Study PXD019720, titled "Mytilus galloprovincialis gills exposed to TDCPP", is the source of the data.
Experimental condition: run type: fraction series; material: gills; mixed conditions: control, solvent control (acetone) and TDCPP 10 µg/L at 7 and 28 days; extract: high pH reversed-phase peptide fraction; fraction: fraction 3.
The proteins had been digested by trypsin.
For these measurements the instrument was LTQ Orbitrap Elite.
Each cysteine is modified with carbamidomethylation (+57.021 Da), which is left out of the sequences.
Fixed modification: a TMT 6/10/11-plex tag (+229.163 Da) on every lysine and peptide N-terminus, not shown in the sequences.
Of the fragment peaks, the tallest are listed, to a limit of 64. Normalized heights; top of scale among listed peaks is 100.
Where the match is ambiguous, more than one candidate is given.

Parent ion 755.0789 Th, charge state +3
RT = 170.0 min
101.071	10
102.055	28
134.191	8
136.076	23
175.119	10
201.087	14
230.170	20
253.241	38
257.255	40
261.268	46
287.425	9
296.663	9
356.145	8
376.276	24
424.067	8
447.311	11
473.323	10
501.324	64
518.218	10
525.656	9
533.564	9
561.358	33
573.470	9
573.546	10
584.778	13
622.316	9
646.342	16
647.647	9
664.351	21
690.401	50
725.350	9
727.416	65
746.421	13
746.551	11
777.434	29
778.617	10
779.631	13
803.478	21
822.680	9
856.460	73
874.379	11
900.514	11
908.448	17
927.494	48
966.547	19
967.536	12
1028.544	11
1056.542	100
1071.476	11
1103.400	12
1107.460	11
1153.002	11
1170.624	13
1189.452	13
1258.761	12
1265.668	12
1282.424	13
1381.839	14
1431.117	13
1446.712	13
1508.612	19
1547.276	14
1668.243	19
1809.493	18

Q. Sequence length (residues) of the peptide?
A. The peptide has 16 residues.

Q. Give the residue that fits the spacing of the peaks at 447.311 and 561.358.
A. The interval measures 114.047 and matches asparagine (N), residue mass 114.043.

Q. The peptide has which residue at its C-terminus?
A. Residue: lysine (K).

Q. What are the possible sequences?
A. GLTPEEAELQYLENAK [confident]

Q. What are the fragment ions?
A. imm(Q) at 101.07 | imm(E) at 102.06 | imm(Y) at 136.08 | int. EA at 201.09 | whole tag at 230.17 | int. PEE at 356.15 | y1 at 376.28 | y2 at 447.31 | a3 at 473.32 | b3 at 501.32 | y3 at 561.36 | y4 at 690.40 | b5 at 727.42 | y5 at 803.48 | b6 at 856.46 | b7 at 927.49 | y6 at 966.55 | a8 at 1028.54 | b8 at 1056.54

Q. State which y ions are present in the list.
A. y1, y2, y3, y4, y5 and y6.